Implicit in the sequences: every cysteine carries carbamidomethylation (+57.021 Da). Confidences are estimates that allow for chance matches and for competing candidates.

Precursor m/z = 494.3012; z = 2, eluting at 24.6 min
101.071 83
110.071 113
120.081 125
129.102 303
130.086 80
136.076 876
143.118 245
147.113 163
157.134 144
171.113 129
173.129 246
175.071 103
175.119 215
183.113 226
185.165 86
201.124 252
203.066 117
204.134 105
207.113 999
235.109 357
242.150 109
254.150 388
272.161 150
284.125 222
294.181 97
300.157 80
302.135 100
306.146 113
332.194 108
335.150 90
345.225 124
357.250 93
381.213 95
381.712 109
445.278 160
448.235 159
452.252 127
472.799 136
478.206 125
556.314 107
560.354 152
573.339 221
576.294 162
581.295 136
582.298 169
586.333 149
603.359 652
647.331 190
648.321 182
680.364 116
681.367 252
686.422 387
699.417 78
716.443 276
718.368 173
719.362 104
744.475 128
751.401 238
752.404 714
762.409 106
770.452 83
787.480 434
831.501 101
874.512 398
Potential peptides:
#1 LSAISK(carb)GLR (highly likely, 90%)
Chemical formula: C42H78N14O13; Precursor mass error: +0.6 ppm; Matched intensity: 28%; Neutral mass: 986.588 Da; Stretches of unproven order: S5-K6, G7-L8
Identified fragments: 603.359 = y5, 787.480 = y7, 874.512 = y8, 254.150 = b3-H2O, 716.443 = y6, 201.124 = b2, 173.129 = a2, 183.113 = b2-H2O, 175.119 = y1, 272.161 = b3, 586.333 = y5-NH3, 345.225 = y3, 770.452 = y7-NH3, 699.417 = y6-NH3

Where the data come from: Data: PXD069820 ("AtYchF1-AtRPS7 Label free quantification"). The sample was obtained from Arabidopsis thaliana. Sample conditions: material: whole seedlings; time: 11 days old. Digestion was done with trypsin. Tandem mass spectra were obtained on Orbitrap Fusion Lumos by means of HCD fragmentation.